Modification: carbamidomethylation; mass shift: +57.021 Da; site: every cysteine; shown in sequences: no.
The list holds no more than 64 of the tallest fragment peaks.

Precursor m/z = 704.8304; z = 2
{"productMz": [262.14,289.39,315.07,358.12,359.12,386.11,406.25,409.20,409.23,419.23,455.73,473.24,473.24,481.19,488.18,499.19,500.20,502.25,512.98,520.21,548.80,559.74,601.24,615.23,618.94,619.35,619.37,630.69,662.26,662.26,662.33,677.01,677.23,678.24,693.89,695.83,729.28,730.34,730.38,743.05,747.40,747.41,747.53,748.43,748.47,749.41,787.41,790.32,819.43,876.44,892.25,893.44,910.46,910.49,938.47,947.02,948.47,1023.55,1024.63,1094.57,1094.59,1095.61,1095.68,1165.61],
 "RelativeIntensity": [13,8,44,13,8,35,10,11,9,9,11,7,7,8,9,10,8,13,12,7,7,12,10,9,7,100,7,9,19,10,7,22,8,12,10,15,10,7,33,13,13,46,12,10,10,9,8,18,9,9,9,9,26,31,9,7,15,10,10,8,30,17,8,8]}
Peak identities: {"262.14": "y2", "315.07": "b2", "358.12": "a3", "386.11": "b3", "409.20": "y3", "455.73": "y7^2+", "473.24": "PLFD internal", "481.19": "b4-H2O", "499.19": "b4", "619.35": "y5", "662.26": "b5", "695.83": "parent-H2O^2+", "730.38": "y6-NH3", "747.41": "y6", "790.32": "b6", "893.44": "y7-NH3", "910.46": "y7", "1023.55": "y8", "1094.59": "y9", "1165.61": "y10"}
Candidate: Y(ph)AALYQPLFDK
Certainty: 99%
Alternative assignments: none found
Formula: C65H94N13O20P
Theoretical neutral mass: 1407.6476 Da
Error: -0.9 ppm
Protein: Nucleosome assembly protein 1-like 4 (NAP1L4, Q99733)
Taxon: Homo sapiens
Precursor neutral mass: 1407.646 Da
Order not shown by the fragments: P7-L8, D10-K11

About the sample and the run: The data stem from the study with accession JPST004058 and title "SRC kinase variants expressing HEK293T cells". Derived from Homo sapiens. Sample conditions: strain: HEK293T; material: cell lysate; extract: TiO2 phosphopeptide enrichment. The proteins were cleaved with trypsin.